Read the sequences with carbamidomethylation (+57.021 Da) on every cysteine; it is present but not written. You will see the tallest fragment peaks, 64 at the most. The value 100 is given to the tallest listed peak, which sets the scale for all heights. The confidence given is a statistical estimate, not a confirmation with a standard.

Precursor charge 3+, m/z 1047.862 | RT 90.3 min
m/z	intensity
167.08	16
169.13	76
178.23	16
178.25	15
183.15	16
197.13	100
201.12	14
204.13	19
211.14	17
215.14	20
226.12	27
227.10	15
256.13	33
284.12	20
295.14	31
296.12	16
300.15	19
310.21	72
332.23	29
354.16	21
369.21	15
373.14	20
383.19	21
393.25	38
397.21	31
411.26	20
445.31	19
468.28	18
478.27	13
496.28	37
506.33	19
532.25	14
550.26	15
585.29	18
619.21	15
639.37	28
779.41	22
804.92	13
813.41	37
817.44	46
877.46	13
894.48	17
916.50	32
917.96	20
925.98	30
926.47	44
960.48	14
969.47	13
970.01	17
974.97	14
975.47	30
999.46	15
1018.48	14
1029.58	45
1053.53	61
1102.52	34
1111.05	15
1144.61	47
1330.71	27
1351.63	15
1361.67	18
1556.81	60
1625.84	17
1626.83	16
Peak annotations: y2 +GK 204.13; y3 +K 332.23; y4 +L 445.31; y7 +NEE 817.44; y8 +V 916.50; y9 +L 1029.58; y10 +D 1144.61; y12 +SV 1330.71; y14 +PE 1556.81; y17²⁺ +PQS[+79.9663] 974.97; y18²⁺ +S 1018.48; y20²⁺ +PA 1102.52; b3 +ADL 300.15; b4 +P 397.21; b5 +V 496.28; y15-H3PO4 1625.84; y15-H3PO4²⁺ 813.41; y16-H3PO4²⁺ 877.46; y17-H3PO4²⁺ 925.98; y20-H3PO4²⁺ 1053.53; y21-H3PO4²⁺ 1111.05; b5-H2O 478.27; a4 369.21; a5 468.28; PAS internal 256.13; DPA internal 284.12; LPV internal 310.21; NEE internal 373.14; PVIT internal 411.26; PQS[+79.9663]PE internal 619.21; PVITID internal 639.37; y17-H3PO4²⁺ isotope 926.47; y17²⁺ isotope 975.47
Rank 1: ADLPVITIDPASPQS[+79.9663]PESVDLVNEELKGK (99%)
Elemental formula: C134H222N33O51P
Cleavages seen: 15 of 28
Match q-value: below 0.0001
Neutral mass: 3140.564 Da
Order not shown by the fragments: A1-L3, I6-D9, P10-A11, P13-S15, P16-E17, S18-V19, N23-E25, G28-K29

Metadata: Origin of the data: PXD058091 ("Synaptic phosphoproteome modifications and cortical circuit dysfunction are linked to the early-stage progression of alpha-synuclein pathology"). The sample material stems from Mus musculus. Sample details: strain: C57; material: sensorimotor cortex homogenate; treatment: alpha-synuclein preformed fibrils; time: 3 months post-injection; extract: phosphopeptide enrichment (PolyMAC). The protease used was trypsin. MS instrument: Orbitrap Fusion Lumos | fragmentation: HCD.